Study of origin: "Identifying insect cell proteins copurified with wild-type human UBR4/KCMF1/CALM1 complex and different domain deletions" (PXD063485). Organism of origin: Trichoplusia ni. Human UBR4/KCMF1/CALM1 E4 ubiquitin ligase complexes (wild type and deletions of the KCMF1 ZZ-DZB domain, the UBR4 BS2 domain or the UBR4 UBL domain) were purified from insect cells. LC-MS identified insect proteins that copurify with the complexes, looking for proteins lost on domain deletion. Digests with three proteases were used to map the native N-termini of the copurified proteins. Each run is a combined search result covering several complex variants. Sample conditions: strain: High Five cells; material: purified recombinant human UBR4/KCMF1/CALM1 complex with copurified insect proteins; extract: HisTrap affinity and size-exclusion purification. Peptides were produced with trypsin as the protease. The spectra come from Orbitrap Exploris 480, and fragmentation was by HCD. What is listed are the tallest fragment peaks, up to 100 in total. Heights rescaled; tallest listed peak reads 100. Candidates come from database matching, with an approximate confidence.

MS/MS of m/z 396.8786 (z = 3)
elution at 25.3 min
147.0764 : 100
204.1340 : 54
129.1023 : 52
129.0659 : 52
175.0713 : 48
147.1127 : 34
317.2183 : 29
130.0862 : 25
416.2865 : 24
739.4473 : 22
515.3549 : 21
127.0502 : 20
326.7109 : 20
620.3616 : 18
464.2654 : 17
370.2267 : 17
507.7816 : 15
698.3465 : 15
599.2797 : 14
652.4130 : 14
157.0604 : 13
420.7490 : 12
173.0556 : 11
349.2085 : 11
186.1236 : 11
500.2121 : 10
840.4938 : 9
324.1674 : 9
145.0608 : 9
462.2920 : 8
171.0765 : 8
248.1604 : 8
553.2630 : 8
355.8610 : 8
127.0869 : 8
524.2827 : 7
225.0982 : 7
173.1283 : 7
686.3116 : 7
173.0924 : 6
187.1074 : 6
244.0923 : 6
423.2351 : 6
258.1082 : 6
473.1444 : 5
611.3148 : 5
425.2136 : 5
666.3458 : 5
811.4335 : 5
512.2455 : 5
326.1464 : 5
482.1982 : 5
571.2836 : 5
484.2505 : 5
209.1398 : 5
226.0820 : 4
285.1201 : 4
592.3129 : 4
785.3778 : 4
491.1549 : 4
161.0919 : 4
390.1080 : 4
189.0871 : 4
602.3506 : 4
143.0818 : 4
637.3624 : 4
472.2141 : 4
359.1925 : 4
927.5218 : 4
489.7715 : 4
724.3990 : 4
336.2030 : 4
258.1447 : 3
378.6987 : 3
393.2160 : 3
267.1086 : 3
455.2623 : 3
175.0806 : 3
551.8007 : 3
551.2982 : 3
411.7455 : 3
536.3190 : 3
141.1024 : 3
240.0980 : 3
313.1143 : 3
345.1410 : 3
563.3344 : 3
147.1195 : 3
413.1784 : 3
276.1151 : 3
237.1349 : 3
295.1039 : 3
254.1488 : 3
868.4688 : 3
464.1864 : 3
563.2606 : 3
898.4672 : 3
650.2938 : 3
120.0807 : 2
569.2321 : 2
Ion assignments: y1 = 147.1127 | y2 = 204.1340 | y3 = 317.2183 | y4 = 416.2865 | y5 = 515.3549 | y6 = 652.4130 | y6²⁺ = 326.7109 | y7 = 739.4473 | y7²⁺ = 370.2267 | y8 = 840.4938 | y8²⁺ = 420.7490 | y9 = 927.5218 | y9²⁺ = 464.2654 | y10²⁺ = 507.7816 | y11²⁺ = 551.2982 | b2 = 175.0713 | y1-H2O = 129.1023 | y1-NH3 = 130.0862 | y2-H2O = 186.1236 | y2-NH3 = 187.1074 | y8-H2O²⁺ = 411.7455 | y9-H2O²⁺ = 455.2623 | b2-H2O = 157.0604 | b3-H2O = 244.0923 | b10-H2O²⁺ = 484.2505 | a2 = 147.0764 | int(ST-CO) = 161.0919 | int(ST-H2O) = 171.0765 | int(ST) = 189.0871 | int(HV-CO) = 209.1398 | int(SH) = 225.0982 | int(HV) = 237.1349 | int(SHV) = 324.1674 | int(TSH) = 326.1464 | int(HVV) = 336.2030 | int(STSH) = 413.1784 | int(SHVV) = 423.2351 | int(TSHV) = 425.2136 | y11²⁺ isotope = 551.8007
First choice: SSSSTSHVVLGK (prob. 99%)
Elemental formula: C49H85N15O19
Calculated monoisotopic mass: 1187.6146 Da
Precursor mass error: -0.5 ppm
Matched intensity: 62%
Measured neutral mass: 1187.614 Da
Order not shown by the fragments: none